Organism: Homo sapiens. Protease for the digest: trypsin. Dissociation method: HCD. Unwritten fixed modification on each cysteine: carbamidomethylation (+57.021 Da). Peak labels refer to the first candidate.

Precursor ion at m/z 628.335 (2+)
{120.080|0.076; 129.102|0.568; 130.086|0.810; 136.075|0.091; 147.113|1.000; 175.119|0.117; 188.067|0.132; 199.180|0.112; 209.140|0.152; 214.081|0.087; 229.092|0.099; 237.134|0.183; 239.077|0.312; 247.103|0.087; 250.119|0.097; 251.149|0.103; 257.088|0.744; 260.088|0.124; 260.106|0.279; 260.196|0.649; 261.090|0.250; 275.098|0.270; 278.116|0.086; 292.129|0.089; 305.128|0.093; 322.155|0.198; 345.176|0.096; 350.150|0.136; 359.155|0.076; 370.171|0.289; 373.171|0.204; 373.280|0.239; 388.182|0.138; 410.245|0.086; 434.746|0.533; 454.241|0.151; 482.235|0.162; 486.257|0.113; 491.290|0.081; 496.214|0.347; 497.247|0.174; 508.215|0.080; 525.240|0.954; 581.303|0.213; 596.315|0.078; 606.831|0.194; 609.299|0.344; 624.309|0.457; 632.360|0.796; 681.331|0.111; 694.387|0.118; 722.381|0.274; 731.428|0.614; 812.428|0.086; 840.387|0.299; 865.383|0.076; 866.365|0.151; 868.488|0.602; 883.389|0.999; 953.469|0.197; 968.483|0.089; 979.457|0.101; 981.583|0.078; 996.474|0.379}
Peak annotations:
y1 +K	147.11
y2 +L	260.20
y3 +L	373.28
y6 +GSD	632.36
y7 +V	731.43
y8 +H	868.49
y8²⁺	434.75
y9²⁺ +L	491.29
b2 +(carb)-GS	188.07
b3 +S	275.10
b4 +L	388.18
b5 +H	525.24
b6 +V	624.31
b7 +G	681.33
b9 +SD	883.39
b10 +L	996.47
y1-H2O	129.10
y1-NH3	130.09
b3-H2O	257.09
b4-H2O	370.17
b9-H2O	865.38
a3	247.10
a5	497.25
a6	596.32
a10	968.48
internal HV-CO	209.14
internal HV	237.13
internal LH	251.15
internal GSD	260.09
internal VGSD	359.16
internal GSDL	373.17
Likeliest peptide: (carb)-GSSLHVGSDLLK (prob. 0.99)
Modified residues: carbamylation on the N-terminus
Formula: C53H90N16O19
Matched intensity: 69%
Protein's organism: Homo sapiens
Precursor neutral mass: 1254.655 Da
Stretches of unproven order: G1-S2, S8-D9